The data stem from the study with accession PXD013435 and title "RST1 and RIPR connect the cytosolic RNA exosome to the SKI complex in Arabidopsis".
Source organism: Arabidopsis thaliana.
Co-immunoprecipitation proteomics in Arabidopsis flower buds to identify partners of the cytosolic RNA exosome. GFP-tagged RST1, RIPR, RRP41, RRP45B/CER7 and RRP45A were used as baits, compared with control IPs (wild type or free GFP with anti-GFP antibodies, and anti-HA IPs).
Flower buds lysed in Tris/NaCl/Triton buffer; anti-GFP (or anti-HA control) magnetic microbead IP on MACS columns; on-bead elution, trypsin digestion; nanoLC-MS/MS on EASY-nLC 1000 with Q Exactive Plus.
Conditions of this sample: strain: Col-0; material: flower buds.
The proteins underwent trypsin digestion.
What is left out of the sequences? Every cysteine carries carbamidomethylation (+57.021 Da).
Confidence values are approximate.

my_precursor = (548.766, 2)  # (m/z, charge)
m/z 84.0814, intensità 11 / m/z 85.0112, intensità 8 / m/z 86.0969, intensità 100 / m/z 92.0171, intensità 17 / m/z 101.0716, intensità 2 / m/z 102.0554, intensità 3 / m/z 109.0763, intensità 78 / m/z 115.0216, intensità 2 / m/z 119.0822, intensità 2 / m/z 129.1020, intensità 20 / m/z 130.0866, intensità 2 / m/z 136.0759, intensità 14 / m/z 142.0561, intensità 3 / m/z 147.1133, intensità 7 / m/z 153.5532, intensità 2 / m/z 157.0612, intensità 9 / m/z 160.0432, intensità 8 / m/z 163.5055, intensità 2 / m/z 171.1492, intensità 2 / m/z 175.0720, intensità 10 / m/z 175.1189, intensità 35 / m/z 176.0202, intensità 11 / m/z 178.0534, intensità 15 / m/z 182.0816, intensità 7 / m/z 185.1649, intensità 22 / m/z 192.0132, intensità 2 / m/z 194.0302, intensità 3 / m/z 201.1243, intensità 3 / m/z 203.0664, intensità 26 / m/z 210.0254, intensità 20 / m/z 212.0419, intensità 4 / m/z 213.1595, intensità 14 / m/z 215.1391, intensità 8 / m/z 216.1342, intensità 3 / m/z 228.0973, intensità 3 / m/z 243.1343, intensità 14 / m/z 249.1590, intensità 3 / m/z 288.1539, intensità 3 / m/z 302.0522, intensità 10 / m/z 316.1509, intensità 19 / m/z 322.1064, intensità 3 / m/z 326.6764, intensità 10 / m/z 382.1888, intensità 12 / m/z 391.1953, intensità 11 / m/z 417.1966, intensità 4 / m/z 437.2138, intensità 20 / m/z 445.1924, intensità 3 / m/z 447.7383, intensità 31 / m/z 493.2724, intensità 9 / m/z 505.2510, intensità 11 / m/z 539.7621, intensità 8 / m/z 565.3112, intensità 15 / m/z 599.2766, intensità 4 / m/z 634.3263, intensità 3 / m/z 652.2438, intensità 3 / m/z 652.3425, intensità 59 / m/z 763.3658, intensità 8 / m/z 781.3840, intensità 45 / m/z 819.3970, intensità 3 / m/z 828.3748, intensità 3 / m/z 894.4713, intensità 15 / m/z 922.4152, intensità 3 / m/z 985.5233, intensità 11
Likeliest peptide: SDLESKFDR
Confidence: very strong
Intensity explained: 59%; Cleavages seen: 7 of 8; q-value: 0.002; Precursor neutral mass: 1095.517 Da; Peptide ends: one end was not made by the enzyme; Residues the ladder does not order: F7-D8
Peak annotations:
86.0969 → imm. L/I
652.3425 → y5
781.3840 → y6
175.1189 → y1
447.7383 → y7++
203.0664 → b2
437.2138 → y3
316.1509 → b3
565.3112 → y4
894.4713 → y7
243.1343 → int. LE
382.1888 → y6-H2O++
391.1953 → y6++
505.2510 → y8++
84.0814 → imm. K-NH3
175.0720 → a2
326.6764 → y5++
539.7621 → precursor-H2O++
215.1391 → int. LE-CO
417.1966 → a4
288.1539 → a3
216.1342 → int. SK
102.0554 → imm. E
634.3263 → y5-H2O
445.1924 → b4
922.4152 → b8